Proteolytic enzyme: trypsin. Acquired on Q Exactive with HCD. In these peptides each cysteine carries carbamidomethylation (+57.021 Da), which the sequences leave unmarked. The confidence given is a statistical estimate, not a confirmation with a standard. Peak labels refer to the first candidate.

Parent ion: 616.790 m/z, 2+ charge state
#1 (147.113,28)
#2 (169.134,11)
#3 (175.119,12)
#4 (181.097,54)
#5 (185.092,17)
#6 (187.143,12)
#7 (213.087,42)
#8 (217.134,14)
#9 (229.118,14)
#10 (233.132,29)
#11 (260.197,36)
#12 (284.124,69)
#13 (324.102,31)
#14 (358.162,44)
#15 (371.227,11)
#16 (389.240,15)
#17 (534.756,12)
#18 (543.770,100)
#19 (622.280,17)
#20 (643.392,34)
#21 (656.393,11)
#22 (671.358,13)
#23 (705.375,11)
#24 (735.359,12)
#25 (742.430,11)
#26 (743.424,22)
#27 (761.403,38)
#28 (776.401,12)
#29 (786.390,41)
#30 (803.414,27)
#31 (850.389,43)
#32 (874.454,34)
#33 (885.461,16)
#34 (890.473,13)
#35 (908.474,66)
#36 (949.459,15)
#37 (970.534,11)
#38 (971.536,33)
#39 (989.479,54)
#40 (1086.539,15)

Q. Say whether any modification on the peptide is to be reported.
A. Yes; oxidation on M9.

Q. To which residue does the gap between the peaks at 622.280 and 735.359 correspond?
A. Difference 113.079, in line with leucine or isoleucine (L/I) (residue mass 113.084).

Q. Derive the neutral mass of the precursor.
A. The m/z less the proton mass (1.00728), all multiplied by 2, is 1231.565 Da.

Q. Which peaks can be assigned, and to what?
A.
y1 175.119
y4 622.280
y5 735.359
y6 850.389
y7 949.459
b2 213.087
b3 284.124
y6-CH4SO 786.390
y7-CH4SO 885.461
a2 185.092

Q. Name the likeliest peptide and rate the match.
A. DPAVDIWNM[+15.9949]R (0.99)
Probable second peptide in the scan: FPDAGEDELLK (2+), giving y1 147.113, y2 260.197, y7 803.414, y8 874.454, y9 989.479, y10 1086.539